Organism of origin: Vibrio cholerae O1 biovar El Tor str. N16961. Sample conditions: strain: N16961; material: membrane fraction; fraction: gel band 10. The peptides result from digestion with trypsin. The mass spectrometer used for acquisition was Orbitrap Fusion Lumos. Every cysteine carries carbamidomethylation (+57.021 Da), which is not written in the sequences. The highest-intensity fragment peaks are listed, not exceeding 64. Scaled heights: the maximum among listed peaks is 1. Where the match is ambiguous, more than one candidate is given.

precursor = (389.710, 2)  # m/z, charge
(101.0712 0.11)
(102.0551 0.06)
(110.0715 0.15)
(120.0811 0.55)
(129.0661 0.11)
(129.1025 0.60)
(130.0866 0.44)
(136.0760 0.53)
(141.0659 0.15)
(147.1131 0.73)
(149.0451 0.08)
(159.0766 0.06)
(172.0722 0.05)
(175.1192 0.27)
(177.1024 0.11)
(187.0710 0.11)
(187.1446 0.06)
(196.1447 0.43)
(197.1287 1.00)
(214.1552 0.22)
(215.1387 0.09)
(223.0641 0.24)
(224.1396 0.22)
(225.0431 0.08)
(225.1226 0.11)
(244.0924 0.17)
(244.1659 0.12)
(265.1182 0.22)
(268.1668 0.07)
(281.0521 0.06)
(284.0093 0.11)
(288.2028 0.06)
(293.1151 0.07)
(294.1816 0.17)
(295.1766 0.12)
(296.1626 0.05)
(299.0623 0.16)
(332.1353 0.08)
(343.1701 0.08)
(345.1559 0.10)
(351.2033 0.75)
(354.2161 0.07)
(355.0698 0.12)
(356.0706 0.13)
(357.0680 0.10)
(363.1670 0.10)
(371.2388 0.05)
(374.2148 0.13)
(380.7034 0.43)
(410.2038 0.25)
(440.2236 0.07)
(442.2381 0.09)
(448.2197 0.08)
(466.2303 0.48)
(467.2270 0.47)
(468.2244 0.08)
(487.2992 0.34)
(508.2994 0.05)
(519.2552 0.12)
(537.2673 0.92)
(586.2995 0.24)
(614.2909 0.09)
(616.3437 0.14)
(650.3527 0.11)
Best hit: QLADGFK (99%)
Modified residues: none
Molecular formula: C35H55N9O11
Calculated mass: 777.4021 Da
Backbone bonds with an ion: 6 of 6
Taxon: Vibrio cholerae
Precursor neutral mass: 777.405 Da
Stretches of unproven order: none
Interpreted peaks:
101.0712  a1
120.0811  immonium F
129.1025  y1-H2O
130.0866  y1-NH3
147.1131  y1
159.0766  internal AD-CO
187.0710  internal AD
214.1552  a2
224.1396  b2-H2O
225.1226  b2-NH3
244.0924  internal ADG
294.1816  y2
295.1766  b3-H2O
296.1626  b3-NH3
351.2033  y3
380.7034  prec-H2O²⁺
410.2038  b4-H2O
448.2197  y4-H2O
466.2303  y4
467.2270  b5-H2O
519.2552  y5-H2O
537.2673  y5
614.2909  b6-H2O
650.3527  y6